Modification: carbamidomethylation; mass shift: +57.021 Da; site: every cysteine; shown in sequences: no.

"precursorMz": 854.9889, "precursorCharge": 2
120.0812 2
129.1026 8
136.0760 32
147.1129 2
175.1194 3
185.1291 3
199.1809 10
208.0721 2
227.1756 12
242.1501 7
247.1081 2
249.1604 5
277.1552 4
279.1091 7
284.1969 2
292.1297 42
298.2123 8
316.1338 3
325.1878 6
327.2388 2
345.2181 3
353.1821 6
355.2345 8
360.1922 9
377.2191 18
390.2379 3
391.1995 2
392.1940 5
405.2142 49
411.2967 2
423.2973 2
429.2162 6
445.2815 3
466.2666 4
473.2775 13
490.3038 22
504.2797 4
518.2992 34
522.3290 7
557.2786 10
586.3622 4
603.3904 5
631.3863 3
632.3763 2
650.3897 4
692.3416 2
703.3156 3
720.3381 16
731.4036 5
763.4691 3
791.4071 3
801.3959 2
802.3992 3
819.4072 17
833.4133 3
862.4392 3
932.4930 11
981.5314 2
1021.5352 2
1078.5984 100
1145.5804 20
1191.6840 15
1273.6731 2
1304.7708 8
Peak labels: 147.1129 is y1+ | 522.3290 is y4+ | 650.3897 is y5+ | 763.4691 is y6+ | 1078.5984 is y9+ | 1191.6840 is y10+ | 1304.7708 is y11+ | 292.1297 is b3+ | 405.2142 is b4+ | 518.2992 is b5+ | 631.3863 is b6+ | 129.1026 is y1-H2O+ | 377.2191 is a4+ | 490.3038 is a5+ | 603.3904 is a6+ | 199.1809 is internal-IL-CO | 227.1756 is internal-IL | 242.1501 is internal-LQ | 249.1604 is internal-YI-CO | 277.1552 is internal-YI | 316.1338 is internal-PSM | 390.2379 is internal-YIL | 391.1995 is internal-QYV | 429.2162 is internal-IPSM | 504.2797 is internal-LQYV | 557.2786 is internal-PSMLQ | 720.3381 is internal-PSMLQY | 136.0760 is imm(Y)
Top candidate: GAYILIPSMLQYVIK [firm]
Modified residues: none
Elemental formula: C82H133N17O20S
Precursor mass error: -0.1 ppm
Intensity explained: 71%
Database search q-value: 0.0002
Neutral mass: 1707.963 Da

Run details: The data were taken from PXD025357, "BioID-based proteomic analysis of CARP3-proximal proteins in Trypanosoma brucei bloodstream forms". The sample was prepared from Trypanosoma brucei. The digesting enzyme was trypsin. For these measurements the instrument was Q Exactive. Fragment m/z values are singly charged equivalents where a charge could be assigned, and as recorded otherwise.